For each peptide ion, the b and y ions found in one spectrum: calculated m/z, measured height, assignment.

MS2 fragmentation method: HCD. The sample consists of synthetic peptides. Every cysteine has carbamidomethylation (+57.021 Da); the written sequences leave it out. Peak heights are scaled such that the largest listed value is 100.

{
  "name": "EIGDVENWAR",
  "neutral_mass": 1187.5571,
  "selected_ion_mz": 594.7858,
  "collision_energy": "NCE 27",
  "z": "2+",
  "mz": [175.119, 243.134, 246.156, 387.698, 415.182, 432.235, 473.723, 514.251, 530.265, 546.278, 675.321, 774.389, 889.416, 946.438],
  "intensity": [9, 16, 15, 6, 3, 14, 2, 2, 4, 38, 75, 35, 10, 100],
  "assignment": ["y(1)", "b(2)", "y(2)", "y(6)²⁺", "b(4)", "y(3)", "y(8)²⁺", "b(5)", "y(9)²⁺", "y(4)", "y(5)", "y(6)", "y(7)", "y(8)"]
}

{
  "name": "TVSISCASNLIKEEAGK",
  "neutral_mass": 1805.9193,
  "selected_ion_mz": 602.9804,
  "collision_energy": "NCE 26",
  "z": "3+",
  "mz": [201.123, 204.134, 275.171, 288.155, 533.257, 580.320, 660.335, 661.352, 703.851, 760.393, 774.436, 803.909, 853.443, 1088.595],
  "intensity": [19, 1, 1, 4, 1, 1, 5, 3, 31, 9, 2, 100, 1, 1],
  "assignment": ["b(2)", "y(2)", "y(3)", "b(3)", "y(5)", "y(11)²⁺", "y(12)²⁺", "y(6)", "y(13)²⁺", "y(14)²⁺", "y(7)", "y(15)²⁺", "y(16)²⁺", "y(10)"]
}

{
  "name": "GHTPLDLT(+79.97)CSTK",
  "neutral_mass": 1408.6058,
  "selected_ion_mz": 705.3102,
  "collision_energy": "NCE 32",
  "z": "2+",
  "mz": [147.113, 195.088, 248.160, 296.135, 335.193, 495.223, 557.746, 608.270, 621.299, 904.348, 1114.485, 1215.533],
  "intensity": [5, 100, 3, 85, 4, 12, 2, 2, 3, 2, 26, 7],
  "assignment": ["y(1)", "b(2)", "y(2)", "b(3)", "y(3)", "y(4)", "y(9)²⁺", "y(10)²⁺", "b(6)", "y(7)", "y(9)", "y(10)"]
}

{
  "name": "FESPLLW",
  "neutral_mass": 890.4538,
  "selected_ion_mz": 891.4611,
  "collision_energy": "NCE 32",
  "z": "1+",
  "mz": [205.097, 277.118, 318.181, 364.150, 431.265, 461.203, 528.318, 574.287, 615.350, 687.371],
  "intensity": [31, 32, 100, 45, 7, 28, 75, 49, 15, 28],
  "assignment": ["y(1)", "b(2)", "y(2)", "b(3)", "y(3)", "b(4)", "y(4)", "b(5)", "y(5)", "b(6)"]
}

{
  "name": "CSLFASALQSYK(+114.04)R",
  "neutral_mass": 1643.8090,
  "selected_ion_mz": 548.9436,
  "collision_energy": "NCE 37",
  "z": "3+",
  "mz": [175.119, 248.070, 334.180, 417.257, 490.270, 508.222, 533.786, 579.260, 580.320, 666.292, 667.352, 737.329, 795.411, 908.495, 979.532, 1066.564, 1137.601, 1284.670],
  "intensity": [22, 16, 2, 11, 2, 7, 1, 5, 22, 3, 100, 4, 69, 15, 4, 6, 4, 1],
  "assignment": ["y(1)", "b(2)", "y(4)²⁺", "y(2)", "y(7)²⁺", "b(4)", "y(8)²⁺", "b(5)", "y(3)", "b(6)", "y(4)", "b(7)", "y(5)", "y(6)", "y(7)", "y(8)", "y(9)", "y(10)"]
}